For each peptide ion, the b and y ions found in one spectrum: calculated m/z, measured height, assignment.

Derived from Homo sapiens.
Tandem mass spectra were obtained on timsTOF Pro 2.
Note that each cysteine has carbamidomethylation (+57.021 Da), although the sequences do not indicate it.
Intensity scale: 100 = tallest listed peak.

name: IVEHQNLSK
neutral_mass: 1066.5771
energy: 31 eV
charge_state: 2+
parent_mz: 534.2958
mz: [234.145,347.229,461.272,479.261,589.330,607.320,721.363,726.389,834.447,855.432,954.500]
intensity: [63.6,74.2,68.2,40.9,18.2,62.1,65.1,93.9,39.4,100.0,40.9]
label: ["y2+","y3+","y4+","b4+","y5+","b5+","b6+","y6+","b7+","y7+","y8+"]

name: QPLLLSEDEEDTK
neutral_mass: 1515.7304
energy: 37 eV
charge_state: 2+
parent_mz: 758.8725
mz: [226.119,248.160,339.203,363.187,452.287,492.230,621.273,736.300,781.445,865.342,896.472,952.374,1025.515,1065.458,1178.542]
intensity: [15.6,53.8,46.9,43.1,50.6,18.8,14.4,41.9,6.9,15.0,14.4,100.0,6.9,43.1,23.8]
label: ["b2+","y2+","b3+","y3+","b4+","y4+","y5+","y6+","b7+","y7+","b8+","y8+","b9+","y9+","y10+"]

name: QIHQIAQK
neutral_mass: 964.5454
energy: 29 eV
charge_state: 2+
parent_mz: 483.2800
mz: [242.150,275.171,346.208,379.209,459.293,507.267,587.351,620.352,691.389,724.410,819.447,837.494]
intensity: [8.8,17.0,54.4,95.2,57.1,47.6,6.8,57.8,16.3,100.0,34.0,13.6]
label: ["b2+","y2+","y3+","b3+","y4+","b4+","y5+","b5+","b6+","y6+","b7+","y7+"]

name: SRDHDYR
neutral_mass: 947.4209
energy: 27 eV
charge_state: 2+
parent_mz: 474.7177
mz: [338.182,359.167,453.209,496.226,590.268,611.253,705.295,774.317,861.396]
intensity: [100.0,36.5,19.9,26.3,30.1,68.6,28.2,35.9,15.4]
label: ["y2+","b3+","y3+","b4+","y4+","b5+","y5+","b6+","y6+"]

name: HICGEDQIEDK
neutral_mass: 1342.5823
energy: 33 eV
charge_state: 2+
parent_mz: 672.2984
mz: [251.150,262.140,391.182,411.181,504.266,597.245,632.325,712.272,747.352,840.331,933.416,953.415,1082.457,1093.447,1197.484]
intensity: [86.0,50.0,20.0,76.0,90.0,20.0,46.0,88.0,100.0,54.0,46.0,78.0,46.0,20.0,20.0]
label: ["b2+","y2+","y3+","b3+","y4+","b5+","y5+","b6+","y6+","b7+","y8+","b8+","b9+","y9+","b10+"]

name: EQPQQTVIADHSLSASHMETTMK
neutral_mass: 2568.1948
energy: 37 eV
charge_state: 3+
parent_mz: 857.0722
mz: [258.108,379.201,480.249,483.220,518.234,561.750,609.291,611.278,618.292,661.808,667.820,712.326,724.362,730.337,740.332,787.851,811.394,823.369,877.391,879.911,929.445,964.423,979.969,980.963,1035.460,1043.998,1045.484,1108.028,1122.492,1156.554,1212.052]
intensity: [54.0,22.7,16.0,25.3,7.3,47.3,32.0,13.3,37.3,35.3,38.7,26.7,31.3,47.3,23.3,34.7,14.0,14.0,15.3,32.0,70.0,14.0,18.0,25.3,18.0,32.7,20.0,30.0,32.0,100.0,8.0]
label: ["b2+","y3+","y4+","b4+","y9++","y10++","y5+","b5+","y11++","y12++","b12++","b6+","b13++","y13++","y6+","y14++","b7+","y15++","y7+","y16++","y17++","y8+","y18++","b18++","y9+","y19++","b19++","y20++","y10+","y21++","b22++"]

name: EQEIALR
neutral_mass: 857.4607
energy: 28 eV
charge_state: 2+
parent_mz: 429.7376
mz: [258.108,288.203,359.240,387.151,472.324,601.367,729.425]
intensity: [14.0,37.2,84.5,25.0,73.2,100.0,6.0]
label: ["b2+","y2+","y3+","b3+","y4+","y5+","y6+"]

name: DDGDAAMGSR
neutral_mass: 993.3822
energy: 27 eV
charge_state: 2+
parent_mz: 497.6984
mz: [231.061,262.151,288.083,319.172,403.110,450.213,474.147,521.250,545.184,592.287,676.224,707.314,764.336,879.362]
intensity: [10.8,8.7,9.1,23.5,11.7,44.0,1.3,100.0,7.3,48.4,5.7,18.2,24.5,4.6]
label: ["b2+","y2+","b3+","y3+","b4+","y4+","b5+","y5+","b6+","y6+","b7+","y7+","y8+","y9+"]

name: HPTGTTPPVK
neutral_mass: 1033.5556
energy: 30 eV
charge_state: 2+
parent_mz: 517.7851
mz: [235.119,343.234,440.287,541.334,595.283,642.382,699.404,800.451,888.457,897.504]
intensity: [100.0,37.3,13.3,36.0,52.0,29.3,32.0,50.7,33.3,53.3]
label: ["b2+","y3+","y4+","y5+","b6+","y6+","y7+","y8+","b9+","y9+"]

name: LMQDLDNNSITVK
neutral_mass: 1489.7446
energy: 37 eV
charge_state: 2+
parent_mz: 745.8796
mz: [245.132,246.181,347.229,373.190,460.313,488.217,547.345,601.301,661.388,716.328,775.431,890.458,944.414,1003.542,1118.569,1246.627]
intensity: [36.9,77.4,98.8,79.8,83.3,75.0,26.2,52.4,61.9,47.6,64.3,100.0,48.8,40.5,50.0,51.2]
label: ["b2+","y2+","y3+","b3+","y4+","b4+","y5+","b5+","y6+","b6+","y7+","y8+","b8+","y9+","y10+","y11+"]

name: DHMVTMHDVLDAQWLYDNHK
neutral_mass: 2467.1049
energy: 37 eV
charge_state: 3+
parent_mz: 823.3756
mz: [253.093,284.172,384.134,398.215,426.678,483.202,484.192,488.238,513.242,533.726,584.250,587.786,590.268,645.299,647.781,676.305,683.300,701.841,715.290,747.329,751.375,789.389,808.889,840.369,852.349,877.418,896.911,942.939,967.376,975.468,978.443,993.462,1108.517,1161.507,1179.529,1289.591,1294.555,1402.675]
intensity: [16.4,38.5,100.0,9.8,46.7,9.0,60.6,35.3,38.5,68.0,22.1,21.3,88.5,32.8,91.0,56.5,36.9,17.2,32.8,36.1,45.9,49.2,8.2,46.7,31.2,8.2,23.8,9.0,17.2,43.4,36.9,62.3,41.0,9.0,8.2,17.2,9.8,27.1]
label: ["b2+","y2+","b3+","y3+","b7++","b4+","b8++","y7++","y4+","b9++","b5+","y9++","b10++","y10++","b11++","y5+","b12++","y11++","b6+","b13++","y12++","y6+","y13++","b14++","b7+","y14++","b15++","y15++","b8+","y7+","b16++","y16++","y18++","b19++","b10+","y10+","b11+","y11+"]

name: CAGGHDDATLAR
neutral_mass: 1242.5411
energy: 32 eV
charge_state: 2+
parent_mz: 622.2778
mz: [346.118,460.288,483.177,531.325,598.204,646.352,713.231,761.379,885.316,998.400,1012.481,1069.437]
intensity: [64.7,49.0,41.2,96.1,45.1,51.0,56.9,88.2,100.0,21.6,23.5,19.6]
label: ["b4+","y4+","b5+","y5+","b6+","y6+","b7+","y7+","b9+","b10+","y10+","b11+"]

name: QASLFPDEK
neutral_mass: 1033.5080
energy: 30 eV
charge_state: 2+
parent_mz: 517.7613
mz: [276.155,391.182,400.219,488.235,547.287,635.304,748.388,835.420,906.457]
intensity: [43.0,38.8,11.5,100.0,8.6,75.1,18.8,30.2,9.9]
label: ["y2+","y3+","b4+","y4+","b5+","y5+","y6+","y7+","y8+"]